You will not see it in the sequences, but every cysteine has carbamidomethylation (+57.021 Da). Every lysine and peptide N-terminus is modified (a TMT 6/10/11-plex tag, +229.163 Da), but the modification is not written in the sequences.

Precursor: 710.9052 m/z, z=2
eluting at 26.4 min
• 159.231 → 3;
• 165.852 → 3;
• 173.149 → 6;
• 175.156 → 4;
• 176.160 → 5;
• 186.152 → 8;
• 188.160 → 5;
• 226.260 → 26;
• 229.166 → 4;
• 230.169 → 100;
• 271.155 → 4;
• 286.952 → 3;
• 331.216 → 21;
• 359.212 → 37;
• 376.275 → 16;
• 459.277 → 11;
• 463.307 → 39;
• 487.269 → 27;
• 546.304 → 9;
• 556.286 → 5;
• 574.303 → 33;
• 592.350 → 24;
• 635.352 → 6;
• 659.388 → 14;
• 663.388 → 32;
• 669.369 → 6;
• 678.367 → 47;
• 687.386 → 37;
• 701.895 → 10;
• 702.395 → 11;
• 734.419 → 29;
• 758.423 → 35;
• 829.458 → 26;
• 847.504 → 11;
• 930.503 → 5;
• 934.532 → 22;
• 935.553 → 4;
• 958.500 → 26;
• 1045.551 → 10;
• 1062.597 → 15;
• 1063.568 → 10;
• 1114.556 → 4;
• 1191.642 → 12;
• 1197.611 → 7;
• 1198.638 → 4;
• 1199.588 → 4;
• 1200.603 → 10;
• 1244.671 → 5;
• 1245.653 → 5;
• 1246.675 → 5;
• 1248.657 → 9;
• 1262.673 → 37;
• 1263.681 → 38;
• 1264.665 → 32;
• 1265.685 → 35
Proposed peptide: EQSLAAESK, firm
PTMs: only the fixed ones | Precursor error: -1.2 ppm | Bond coverage: 8 of 8 | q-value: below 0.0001 | Taxon: Homo sapiens | Neutral mass: 1419.796 Da
Ion assignments:
mz,ion
230.169,intact tag
331.216,a1
359.212,b1
376.275,y1
459.277,a2
463.307,y2
487.269,b2
546.304,a3
556.286,b3-18
574.303,b3
592.350,y3
659.388,a4
663.388,y4
669.369,b4-18
687.386,b4
701.895,p-18(2+)
702.395,p-17(2+)
734.419,y5
758.423,b5
829.458,b6
847.504,y6
930.503,a7
934.532,y7
958.500,b7
1062.597,y8

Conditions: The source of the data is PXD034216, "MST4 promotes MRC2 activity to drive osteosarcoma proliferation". Biological source: Homo sapiens. Sample conditions: strain: SaOS-2; material: osteosarcoma cells; tmt mix: MST4 overexpression and empty vector control, three replicates each. The peptides come from proteins digested with trypsin. Fragmentation: HCD; instrument: Orbitrap Fusion.